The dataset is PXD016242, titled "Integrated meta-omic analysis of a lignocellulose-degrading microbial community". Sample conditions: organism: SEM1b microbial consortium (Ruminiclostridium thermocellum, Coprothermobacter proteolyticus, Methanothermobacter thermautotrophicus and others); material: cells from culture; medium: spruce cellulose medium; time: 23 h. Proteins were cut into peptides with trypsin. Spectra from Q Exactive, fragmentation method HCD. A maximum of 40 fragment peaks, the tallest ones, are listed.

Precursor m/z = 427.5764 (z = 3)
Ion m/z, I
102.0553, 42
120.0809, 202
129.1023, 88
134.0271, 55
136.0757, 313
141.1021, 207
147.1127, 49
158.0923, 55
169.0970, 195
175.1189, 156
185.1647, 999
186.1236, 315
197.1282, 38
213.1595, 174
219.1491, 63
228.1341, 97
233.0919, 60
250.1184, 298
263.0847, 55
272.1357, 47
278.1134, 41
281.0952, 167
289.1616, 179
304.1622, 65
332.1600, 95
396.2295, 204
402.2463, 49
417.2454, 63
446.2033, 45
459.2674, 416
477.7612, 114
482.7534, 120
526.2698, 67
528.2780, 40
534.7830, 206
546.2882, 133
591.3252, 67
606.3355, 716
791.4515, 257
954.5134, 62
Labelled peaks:
175.1189,y1 +R
289.1616,y3 +GG
402.2463,y4 +L
459.2674,y5 +G
606.3355,y6 +F
791.4515,y7 +K[Carbamidomethyl]
396.2295,y7²⁺
954.5134,y8 +Y
477.7612,y8²⁺
534.7830,y9²⁺ +N
591.3252,y10²⁺ +I
213.1595,b2 +VI
158.0923,y1-NH3
272.1357,y3-NH3
526.2698,y9-NH3²⁺
185.1647,a2
228.1341,internal-IN
250.1184,internal-NY-CO
278.1134,internal-NY
120.0809,imm F
136.0757,imm Y
Best match: VINYK[Carbamidomethyl]FGLGGR
Confidence in the match: 90%
PTMs: carbamidomethylation on K5; Molecular formula: C59H93N17O15; Calculated mass: 1279.7037 Da; Error: +2.9 ppm; Intensity explained: 71%